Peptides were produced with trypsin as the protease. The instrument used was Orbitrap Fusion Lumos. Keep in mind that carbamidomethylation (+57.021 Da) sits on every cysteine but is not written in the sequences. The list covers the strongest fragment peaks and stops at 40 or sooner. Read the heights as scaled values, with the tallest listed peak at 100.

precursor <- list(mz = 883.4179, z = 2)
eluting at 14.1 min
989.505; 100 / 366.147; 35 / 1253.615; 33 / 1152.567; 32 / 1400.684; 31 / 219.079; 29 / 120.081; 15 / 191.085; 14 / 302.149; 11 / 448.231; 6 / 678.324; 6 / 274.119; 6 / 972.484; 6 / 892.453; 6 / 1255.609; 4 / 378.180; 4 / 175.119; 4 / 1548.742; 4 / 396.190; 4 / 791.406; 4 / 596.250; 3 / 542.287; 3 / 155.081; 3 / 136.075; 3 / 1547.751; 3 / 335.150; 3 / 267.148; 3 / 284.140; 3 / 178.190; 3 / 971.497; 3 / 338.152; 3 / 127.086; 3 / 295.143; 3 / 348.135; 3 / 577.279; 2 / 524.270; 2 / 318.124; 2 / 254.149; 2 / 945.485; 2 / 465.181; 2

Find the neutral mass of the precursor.
Result 1764.821 Da; calc: (m/z − 1.00728) × 2.

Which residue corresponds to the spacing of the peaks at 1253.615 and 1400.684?
A residue mass of 147.068, that of phenylalanine (F), matches the observed gap of 147.069.

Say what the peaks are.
[(989.51, "y8"), (366.15, "b3"), (1253.62, "y10"), (1152.57, "y9"), (1400.68, "y11"), (219.08, "b2"), (120.08, "imm(F)"), (191.09, "a2"), (302.15, "b3-CH4SO"), (448.23, "y3"), (678.32, "y5"), (274.12, "int IC"), (972.48, "y8-NH3"), (892.45, "y7"), (378.18, "int FFT-H2O"), (175.12, "y1"), (1548.74, "y12 iso1"), (396.19, "int FFT"), (791.41, "y6"), (596.25, "b5-H2O"), (155.08, "b2-CH4SO"), (136.08, "imm(Y)"), (1547.75, "y12"), (335.15, "y2"), (267.15, "int FF-CO"), (971.50, "y8-H2O"), (338.15, "a3"), (295.14, "int FF"), (348.14, "b3-H2O"), (577.28, "y4"), (318.12, "y2-NH3")]

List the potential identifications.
{"M[+15.9949]AFFTYPTLTEICR": "high"}

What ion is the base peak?
Peak m/z 989.505 -> y8: the last 8 residues (PTLTEICR), charge 1+.

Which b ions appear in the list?
b2 and b3.

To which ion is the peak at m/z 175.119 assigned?
m/z 175.119 corresponds to y1, i.e. the last residue (R), charge 1+.

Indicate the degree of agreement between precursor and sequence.
Error -0.2 ppm vs. calculated m/z 883.4180.